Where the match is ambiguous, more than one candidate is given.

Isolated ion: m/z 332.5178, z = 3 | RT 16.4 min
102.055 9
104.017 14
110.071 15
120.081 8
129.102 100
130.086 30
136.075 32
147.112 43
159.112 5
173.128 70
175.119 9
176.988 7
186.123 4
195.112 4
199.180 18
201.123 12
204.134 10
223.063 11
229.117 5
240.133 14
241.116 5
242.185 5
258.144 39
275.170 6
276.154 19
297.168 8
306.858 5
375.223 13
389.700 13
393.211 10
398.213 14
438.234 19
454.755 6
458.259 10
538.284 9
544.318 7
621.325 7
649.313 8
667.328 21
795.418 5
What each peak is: 102.055 imm E, 129.102 y1-H2O, 130.086 y1-NH3, 136.075 imm Y, 147.112 y1, 173.128 a2, 201.123 b2, 229.117 int VE, 242.185 int LK, 258.144 y2-H2O, 276.154 y2, 375.223 y3, 389.700 y6-NH3²⁺, 398.213 y6²⁺, 454.755 y7²⁺, 458.259 b4, 538.284 y4, 621.325 b5, 649.313 y5-H2O, 667.328 y5, 795.418 y6
Possible sequences:
  SLKEYVEK	99%
PTMs: none
Elemental formula: C45H74N10O15
Monoisotopic mass: 994.5335 Da
Precursor mass error: -1.9 ppm
Bond coverage: 7 of 7
Source protein: Izumo sperm-egg fusion protein 3 (IZUMO3, Q5VZ72)
Precursor neutral mass: 994.532 Da

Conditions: Sample species: Homo sapiens. Sample details: material: ejaculated spermatozoa. The enzyme used for digestion was trypsin. Method used for fragmentation: HCD.